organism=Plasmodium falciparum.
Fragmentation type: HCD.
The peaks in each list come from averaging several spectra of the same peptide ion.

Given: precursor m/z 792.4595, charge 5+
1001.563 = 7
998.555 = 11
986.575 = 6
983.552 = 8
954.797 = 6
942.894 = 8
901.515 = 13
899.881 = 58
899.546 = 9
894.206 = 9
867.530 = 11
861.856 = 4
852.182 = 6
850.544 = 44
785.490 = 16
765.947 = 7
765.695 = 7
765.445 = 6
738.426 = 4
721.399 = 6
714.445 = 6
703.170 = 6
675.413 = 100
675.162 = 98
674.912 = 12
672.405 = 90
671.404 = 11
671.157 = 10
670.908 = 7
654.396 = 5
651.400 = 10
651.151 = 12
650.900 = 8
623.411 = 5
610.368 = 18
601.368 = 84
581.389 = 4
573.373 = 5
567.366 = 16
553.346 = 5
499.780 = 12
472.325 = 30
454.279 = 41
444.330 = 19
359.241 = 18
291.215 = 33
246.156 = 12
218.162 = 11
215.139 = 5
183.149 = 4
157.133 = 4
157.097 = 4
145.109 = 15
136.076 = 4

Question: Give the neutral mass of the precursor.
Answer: 3957.261 Da, i.e. (m/z − 1.00728) × 5.

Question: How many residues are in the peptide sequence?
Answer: The peptide is 29 residues long.

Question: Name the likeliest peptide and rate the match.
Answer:
1. (+144.10)-TLIEALDTMEPPK(+144.10)RPYDK(+144.10)PLRIPLQGVYK(+144.10) - 99%

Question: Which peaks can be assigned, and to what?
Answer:
m/z 136.08: immonium Y
m/z 145.11: tag ion
m/z 157.10: internal GV
m/z 218.16: a1
m/z 246.16: b1
m/z 291.22: y1
m/z 359.24: b2
m/z 444.33: a3
m/z 454.28: y2
m/z 472.33: b3
m/z 553.35: y3
m/z 567.37: y12^3
m/z 573.37: a4
m/z 601.37: b4
m/z 610.37: y4
m/z 623.41: internal PPK(+144.10)R
m/z 654.40: b5-18
m/z 672.41: b5
m/z 714.45: y11^2
m/z 721.40: y5-17
m/z 738.43: y5
m/z 785.49: b6
m/z 850.54: y12^2
m/z 867.53: y18^3
m/z 899.55: y13-17^2
m/z 899.88: y19^3
m/z 942.89: y20^3
m/z 983.55: b8-18
m/z 986.58: y21^3
m/z 1001.56: b8

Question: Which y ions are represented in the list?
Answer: y1, y2, y3, y4, y5, y11, y12, y18, y19, y20 and y21.